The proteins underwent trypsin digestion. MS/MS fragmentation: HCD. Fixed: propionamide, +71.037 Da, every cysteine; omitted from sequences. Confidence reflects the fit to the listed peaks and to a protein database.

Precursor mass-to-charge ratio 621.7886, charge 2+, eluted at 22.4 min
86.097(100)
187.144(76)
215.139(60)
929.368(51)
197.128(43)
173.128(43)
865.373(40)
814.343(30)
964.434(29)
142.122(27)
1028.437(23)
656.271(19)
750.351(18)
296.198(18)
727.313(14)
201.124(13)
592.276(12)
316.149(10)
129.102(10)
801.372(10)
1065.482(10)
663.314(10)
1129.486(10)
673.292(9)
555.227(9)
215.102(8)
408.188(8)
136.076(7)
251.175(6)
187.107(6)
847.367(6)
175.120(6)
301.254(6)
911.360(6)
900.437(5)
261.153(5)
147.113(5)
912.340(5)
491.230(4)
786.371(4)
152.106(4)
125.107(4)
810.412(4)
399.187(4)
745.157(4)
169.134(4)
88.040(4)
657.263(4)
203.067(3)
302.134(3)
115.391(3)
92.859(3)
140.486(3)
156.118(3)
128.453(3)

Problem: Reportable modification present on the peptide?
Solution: Yes, the following: oxidation on M8 and oxidation on M9.

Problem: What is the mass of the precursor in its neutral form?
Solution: In daltons, 1241.563, from (m/z − 1.00728) × 2.

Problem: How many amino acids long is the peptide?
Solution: It contains 11 residues.

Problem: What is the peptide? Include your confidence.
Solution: ITVDSATM(ox)M(ox)NK (99%)

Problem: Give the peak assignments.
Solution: y1 at 147.113; y2 at 261.153; y3 at 408.188; y4 at 555.227; y5 at 656.271; y6 at 727.313; y7 at 814.343; y8 at 929.368; y9 at 1028.437; y10 at 1129.486; b2 at 215.139; y1-H2O at 129.102; y4-CH4SO at 491.230; y5-CH4SO at 592.276; y6-CH4SO at 663.314; y8-CH4SO at 865.373; y8-H2O at 911.360; y8-NH3 at 912.340; y9-CH4SO at 964.434; y10-CH4SO at 1065.482; b2-H2O at 197.128; b3-H2O at 296.198; a2 at 187.144; internal-TV-CO at 173.128; internal-VD-CO at 187.107; internal-TV at 201.124; internal-DS at 203.067; internal-VD at 215.102; internal-VDS at 302.134; internal-TVD at 316.149; imm. L/I at 86.097; imm. D at 88.040

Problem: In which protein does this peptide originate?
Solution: 1-deoxy-D-xylulose 5-phosphate reductoisomerase, apicoplastic (PANT1444_LOCUS19173, A0A7S0I114, Phaeocystis antarctica), residues 417 to 427.